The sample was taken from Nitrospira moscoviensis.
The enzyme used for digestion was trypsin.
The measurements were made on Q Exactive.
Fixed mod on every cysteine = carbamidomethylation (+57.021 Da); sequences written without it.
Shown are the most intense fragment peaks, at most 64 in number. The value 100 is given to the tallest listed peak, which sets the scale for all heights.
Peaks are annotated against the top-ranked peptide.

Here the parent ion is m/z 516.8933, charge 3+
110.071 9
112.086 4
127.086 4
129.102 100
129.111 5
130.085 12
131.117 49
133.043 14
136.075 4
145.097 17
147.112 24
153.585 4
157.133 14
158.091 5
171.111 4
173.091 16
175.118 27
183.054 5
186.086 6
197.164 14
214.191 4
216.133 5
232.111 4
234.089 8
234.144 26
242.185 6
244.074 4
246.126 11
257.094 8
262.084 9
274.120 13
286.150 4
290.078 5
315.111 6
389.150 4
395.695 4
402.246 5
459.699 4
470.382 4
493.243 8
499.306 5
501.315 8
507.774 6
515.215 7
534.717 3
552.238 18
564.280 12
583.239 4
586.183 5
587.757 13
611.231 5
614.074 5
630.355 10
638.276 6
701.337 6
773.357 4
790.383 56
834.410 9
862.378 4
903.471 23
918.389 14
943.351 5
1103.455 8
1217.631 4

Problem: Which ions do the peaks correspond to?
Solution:
110.071: immonium H
129.102: y(1)-H2O
130.085: y(1)-NH3
133.043: immonium C(cam)
147.112: y(1)
216.133: y(2)-H2O
234.144: y(2)
246.126: a(2)
274.120: b(2)
459.699: y(8) 2+
493.243: y(4)
515.215: y(9)-NH3 2+
552.238: y(10) 2+
564.280: y(5)
587.757: y(11) 2+
638.276: y(12) 2+
701.337: y(6)
918.389: y(8)

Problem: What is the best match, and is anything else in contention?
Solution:
1. LCTAGQGCHACVSK (very high, 99%)

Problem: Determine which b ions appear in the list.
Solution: b2.

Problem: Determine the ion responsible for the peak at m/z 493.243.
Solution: m/z 493.243: y(4), the last 4 residues (CVSK), charge 1+.

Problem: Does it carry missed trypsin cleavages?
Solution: Missed cleavages: none.

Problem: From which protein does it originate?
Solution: Ferredoxin-type protein NapG (napG, A0A0K2GGD4), residues 132 to 145.